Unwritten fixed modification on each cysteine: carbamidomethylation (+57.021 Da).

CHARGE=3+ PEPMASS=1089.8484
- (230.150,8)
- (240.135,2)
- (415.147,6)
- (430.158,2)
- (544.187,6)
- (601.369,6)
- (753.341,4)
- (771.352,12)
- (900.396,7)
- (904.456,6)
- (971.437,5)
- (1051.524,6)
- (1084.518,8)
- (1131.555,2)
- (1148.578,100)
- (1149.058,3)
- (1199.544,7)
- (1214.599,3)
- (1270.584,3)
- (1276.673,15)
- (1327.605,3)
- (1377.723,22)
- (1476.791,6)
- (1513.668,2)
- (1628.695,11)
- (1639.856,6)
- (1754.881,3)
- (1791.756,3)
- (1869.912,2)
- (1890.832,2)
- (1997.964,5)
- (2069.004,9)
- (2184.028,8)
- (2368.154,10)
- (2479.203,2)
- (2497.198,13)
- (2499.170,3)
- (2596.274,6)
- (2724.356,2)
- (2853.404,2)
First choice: (-17.03)-QTSDEKVEALDAGADDYVTKPFGMDELLAR [0.99]
Precursor error: -1.7 ppm
Intensity explained: 97%
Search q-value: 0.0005
Observed mass: 3266.523 Da
Explained peaks:
- (230.150,8) (internal-TK)
- (240.135,2) (?)
- (415.147,6) (b4)
- (430.158,2) (?)
- (544.187,6) (b5)
- (601.369,6) (y5)
- (753.341,4) (b7-H2O)
- (771.352,12) (b7)
- (900.396,7) (b8)
- (904.456,6) (y8)
- (971.437,5) (b9)
- (1051.524,6) (y9)
- (1084.518,8) (b10)
- (1131.555,2) (y10-NH3)
- (1148.578,100) (y10)
- (1149.058,3) (y21++)
- (1199.544,7) (b11)
- (1214.599,3) (?)
- (1270.584,3) (b12)
- (1276.673,15) (y11)
- (1327.605,3) (b13)
- (1377.723,22) (y12)
- (1476.791,6) (y13)
- (1513.668,2) (b15)
- (1628.695,11) (b16)
- (1639.856,6) (y14)
- (1754.881,3) (y15)
- (1791.756,3) (b17)
- (1869.912,2) (y16)
- (1890.832,2) (b18)
- (1997.964,5) (y18)
- (2069.004,9) (y19)
- (2184.028,8) (y20)
- (2368.154,10) (y22)
- (2479.203,2) (y23-H2O)
- (2497.198,13) (y23)
- (2499.170,3) (?)
- (2596.274,6) (y24)
- (2724.356,2) (y25)
- (2853.404,2) (y26)

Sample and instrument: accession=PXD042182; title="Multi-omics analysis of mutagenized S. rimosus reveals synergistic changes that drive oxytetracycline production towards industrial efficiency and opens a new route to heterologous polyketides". The biological source of the sample is Streptomyces rimosus subsp. rimosus. The sample: material: cells. Protease used: trypsin. Mass spectrometer used: Q Exactive HF. Processing: isotope clusters collapsed and converted to charge 1; other peaks left as measured.